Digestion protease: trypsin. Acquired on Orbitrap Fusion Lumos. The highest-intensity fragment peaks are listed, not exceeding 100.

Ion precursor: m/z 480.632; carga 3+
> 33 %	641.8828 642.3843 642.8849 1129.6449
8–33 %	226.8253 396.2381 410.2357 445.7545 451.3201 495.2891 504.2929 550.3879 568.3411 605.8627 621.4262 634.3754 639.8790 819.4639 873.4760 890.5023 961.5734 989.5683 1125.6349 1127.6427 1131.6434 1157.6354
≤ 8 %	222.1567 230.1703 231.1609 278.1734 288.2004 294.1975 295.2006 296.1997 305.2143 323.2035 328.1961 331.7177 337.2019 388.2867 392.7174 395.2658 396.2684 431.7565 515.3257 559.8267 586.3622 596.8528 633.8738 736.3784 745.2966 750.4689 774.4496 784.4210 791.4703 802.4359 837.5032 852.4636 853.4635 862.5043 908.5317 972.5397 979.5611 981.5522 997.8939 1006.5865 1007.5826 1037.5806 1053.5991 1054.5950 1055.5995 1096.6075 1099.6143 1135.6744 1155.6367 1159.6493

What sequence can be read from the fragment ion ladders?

The precursor is at m/z 480.632, its charge is 3+, and its neutral mass is 1438.874 Da.

In the y series, reading runs from the C-terminus and begins at water plus a proton (19.018):
y1 451.3201: +432.3023 = K(+304.21)
y2 550.3879: +99.0678 = V
y3 621.4262: +71.0383 = A
y4 750.4689: +129.0427 = E
y5 837.5032: +87.0343 = S
y6 908.5317: +71.0285 = A
Remaining mass between the last y ion and MH+: 531.35 = perhaps A + R, or L/I + N, or Q + V, after taking off the terminal +304.21 (order unknown)

The b series goes from the N-terminus, and its starting value is a proton (1.007):
b? 819.4639: +818.4566 = a gap of unknown composition
b? 890.5023: +71.0384 = A
b? 989.5683: +99.0660 = V
The last b ion falls 432.30 short of MH+ minus water, which corresponds to K(+304.21)

Reading, N- to C-terminus: <531.35>ASEAVK[+304.2071] (unresolved stretches are given as masses).

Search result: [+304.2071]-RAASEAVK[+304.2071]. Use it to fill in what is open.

- [+304.2071]-RA: calculated 531.345, observed 531.35
Peptide mass: 1438.875 Da (calculated).

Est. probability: 99%
Annotation:
| m/z | ion |
|---|---|
| 231.1609 | b1++ |
| 305.2143 | tag ion |
| 337.2019 | b4-NH3++ |
| 410.2357 | b5++ |
| 445.7545 | b6++ |
| 451.3201 | y1 |
| 495.2891 | b7++ |
| 515.3257 | b2-NH3 |
| 550.3879 | y2 |
| 586.3622 | b3-NH3 |
| 621.4262 | y3 |
| 750.4689 | y4 |
| 791.4703 | a5 |
| 802.4359 | b5-NH3 |
| 819.4639 | b5 |
| 837.5032 | y5 |
| 862.5043 | a6 |
| 873.4760 | b6-NH3 |
| 890.5023 | b6 |
| 908.5317 | y6 |
| 961.5734 | a7 |
| 972.5397 | b7-NH3 |
| 989.5683 | b7 |